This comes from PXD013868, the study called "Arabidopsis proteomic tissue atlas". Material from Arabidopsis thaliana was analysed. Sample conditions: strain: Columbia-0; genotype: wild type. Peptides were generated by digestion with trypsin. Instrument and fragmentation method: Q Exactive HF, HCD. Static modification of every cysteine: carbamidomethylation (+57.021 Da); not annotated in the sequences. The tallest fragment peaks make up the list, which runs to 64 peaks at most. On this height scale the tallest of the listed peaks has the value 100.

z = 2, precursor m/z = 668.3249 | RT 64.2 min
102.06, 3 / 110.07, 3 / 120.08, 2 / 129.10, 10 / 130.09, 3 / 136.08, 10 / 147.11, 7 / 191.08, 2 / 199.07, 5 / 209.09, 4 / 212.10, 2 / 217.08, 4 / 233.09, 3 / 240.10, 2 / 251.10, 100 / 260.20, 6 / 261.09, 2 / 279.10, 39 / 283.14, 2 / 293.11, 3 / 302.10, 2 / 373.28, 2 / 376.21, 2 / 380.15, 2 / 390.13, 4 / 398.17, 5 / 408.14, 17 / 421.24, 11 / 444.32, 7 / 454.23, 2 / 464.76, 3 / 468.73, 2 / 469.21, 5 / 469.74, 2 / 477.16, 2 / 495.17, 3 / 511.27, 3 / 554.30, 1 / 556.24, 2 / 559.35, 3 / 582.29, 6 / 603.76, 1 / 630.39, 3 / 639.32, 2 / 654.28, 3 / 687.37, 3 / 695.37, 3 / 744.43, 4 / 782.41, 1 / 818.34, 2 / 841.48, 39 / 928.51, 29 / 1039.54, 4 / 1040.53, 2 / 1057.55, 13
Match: DYESPNADAILK (99%)
Modified residues: none | Precursor error: -0.1 ppm | Bond coverage: 10 of 11 | Measured neutral mass: 1334.635 Da
Fragment matches: 102.06 = immonium E | 129.10 = y1-H2O | 130.09 = y1-NH3 | 136.08 = immonium Y | 147.11 = y1 | 199.07 = int ES-H2O | 212.10 = int PN | 217.08 = int ES | 251.10 = a2 | 260.20 = y2 | 261.09 = b2-H2O | 279.10 = b2 | 283.14 = int PNA | 293.11 = int YE | 373.28 = y3 | 380.15 = a3 | 390.13 = b3-H2O | 398.17 = int PNAD | 408.14 = b3 | 421.24 = y8++ | 444.32 = y4 | 464.76 = y9++ | 477.16 = b4-H2O | 495.17 = b4 | 559.35 = y5 | 582.29 = int PNADAI | 630.39 = y6 | 744.43 = y7 | 841.48 = y8 | 928.51 = y9 | 1039.54 = y10-H2O | 1040.53 = y10-NH3 | 1057.55 = y10